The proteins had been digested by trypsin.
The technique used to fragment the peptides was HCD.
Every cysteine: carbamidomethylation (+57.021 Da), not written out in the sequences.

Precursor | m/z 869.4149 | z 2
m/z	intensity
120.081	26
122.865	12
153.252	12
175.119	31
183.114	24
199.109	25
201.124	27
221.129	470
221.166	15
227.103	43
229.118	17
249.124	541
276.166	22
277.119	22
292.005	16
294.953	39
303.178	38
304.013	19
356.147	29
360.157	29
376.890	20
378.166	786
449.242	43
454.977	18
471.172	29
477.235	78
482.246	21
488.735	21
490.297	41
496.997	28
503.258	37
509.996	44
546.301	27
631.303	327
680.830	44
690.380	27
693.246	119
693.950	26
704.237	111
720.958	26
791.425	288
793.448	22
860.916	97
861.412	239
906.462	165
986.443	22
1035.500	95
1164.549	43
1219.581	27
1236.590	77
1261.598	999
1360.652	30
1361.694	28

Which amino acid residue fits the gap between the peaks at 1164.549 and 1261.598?
The residue mass of proline (P) is 97.053, which matches the gap of 97.049.

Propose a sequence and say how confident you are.
TFEVPEEN(+0.98)TAETITR
How sure: 0.99
Alternatives: -

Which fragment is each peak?
imm(F) at 120.081; y1 at 175.119; internal PE-CO at 199.109; internal EV-CO at 201.124; a2 at 221.129; internal PE at 227.103; internal EV at 229.118; b2 at 249.124; y2 at 276.166; internal FE at 277.119; internal PEE at 356.147; b3-H2O at 360.157; b3 at 378.166; a4 at 449.242; internal PEEN(+0.98) at 471.172; b4 at 477.235; y4 at 490.297; y11(2+) at 631.303; y12(2+) at 680.830; y6 at 690.380; y7 at 791.425; prec-NH3(2+) at 860.916; y8 at 906.462; y9 at 1035.500; y10 at 1164.549; y11 at 1261.598; y12 at 1360.652

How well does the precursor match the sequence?
Referenced to the computed m/z of 869.4125, the error is +2.7 ppm.

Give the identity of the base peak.
You are looking at y11 at m/z 1261.598, which corresponds to the last 11 residues (PEENTAETITR), charge 1+.